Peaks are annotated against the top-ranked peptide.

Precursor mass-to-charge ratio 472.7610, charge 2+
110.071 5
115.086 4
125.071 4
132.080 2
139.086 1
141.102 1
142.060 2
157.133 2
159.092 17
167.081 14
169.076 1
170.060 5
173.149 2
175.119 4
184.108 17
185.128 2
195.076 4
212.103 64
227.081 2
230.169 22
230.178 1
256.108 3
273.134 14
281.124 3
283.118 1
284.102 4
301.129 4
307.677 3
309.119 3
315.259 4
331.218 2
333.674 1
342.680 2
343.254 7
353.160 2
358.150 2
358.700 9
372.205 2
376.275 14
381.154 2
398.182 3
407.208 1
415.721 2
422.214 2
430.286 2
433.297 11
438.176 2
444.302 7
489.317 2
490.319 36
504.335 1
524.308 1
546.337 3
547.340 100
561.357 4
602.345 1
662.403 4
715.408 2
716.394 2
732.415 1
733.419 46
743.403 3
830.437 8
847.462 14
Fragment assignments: y1 (376.275) | y2 (433.297) | y3 (490.319) | y4 (547.340) | y5 (733.419) | y6 (847.462) | b2 (212.103) | b3 (398.182) | y5-NH3 (716.394) | y5-NH3++ (358.700) | y6-NH3 (830.437) | y6-NH3++ (415.721) | b2-NH3 (195.076) | b3-NH3 (381.154) | b4-NH3 (438.176) | a2 (184.108) | int NW-CO (273.134) | int NW (301.129) | int NWG (358.150) | Imm-W (159.092) | cleaved tag (230.169)
ID: PNWGGGK[TMT6plex]
Confidence: 99%
Runners-up: nothing close
Modifications: a TMT 6/10/11-plex tag on K7; Mass error: -0.4 ppm; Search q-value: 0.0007; Source protein: Cysteine and glycine-rich protein 1 (Csrp1, P97315); Position in protein: 2-8; Species: Mus musculus

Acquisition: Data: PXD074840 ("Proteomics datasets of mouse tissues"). The sample material stems from Mus musculus. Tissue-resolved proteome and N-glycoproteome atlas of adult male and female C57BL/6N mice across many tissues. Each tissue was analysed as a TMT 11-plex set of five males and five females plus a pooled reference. Cleavage enzyme: trypsin. The peptide ions were fragmented by HCD; the mass spectrometer was Orbitrap Exploris 240.